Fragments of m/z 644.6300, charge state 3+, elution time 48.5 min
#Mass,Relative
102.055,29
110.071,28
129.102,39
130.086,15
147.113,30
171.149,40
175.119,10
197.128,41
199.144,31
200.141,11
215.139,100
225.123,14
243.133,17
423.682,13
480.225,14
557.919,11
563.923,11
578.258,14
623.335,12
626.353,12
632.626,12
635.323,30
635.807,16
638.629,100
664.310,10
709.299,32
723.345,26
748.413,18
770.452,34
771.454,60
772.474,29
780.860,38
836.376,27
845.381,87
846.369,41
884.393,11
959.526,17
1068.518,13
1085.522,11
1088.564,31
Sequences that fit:
#1 EIEDTQKELHMMQGDK (prob. 99%)
Calculated mass: 1930.8765 Da
Error: -4.3 ppm
Intensity explained: 59%
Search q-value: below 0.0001
Neutral mass: 1930.868 Da
Stretches of unproven order: E1-I2, T5-E8, M12-D15
Annotation: {"102.055": "a1", "110.071": "Imm-H", "129.102": "y1-H2O", "130.086": "y1-NH3", "147.113": "y1", "215.139": "a2", "225.123": "b2-H2O", "243.133": "b2", "423.682": "y7^2", "480.225": "y8^2", "563.923": "y14^3", "578.258": "y5", "638.629": "precursor-H2O^3", "664.310": "y11-NH3^2", "709.299": "y6", "723.345": "y12^2", "780.860": "y13^2", "836.376": "y14-H2O^2", "845.381": "y14^2", "884.393": "b15-H2O^2", "1068.518": "b9-H2O"}

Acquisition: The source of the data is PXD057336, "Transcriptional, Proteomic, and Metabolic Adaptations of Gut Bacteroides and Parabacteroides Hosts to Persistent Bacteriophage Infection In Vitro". Digestion protease: trypsin. The mass spectrometer used was Orbitrap Exploris 480, with HCD as the fragmentation method.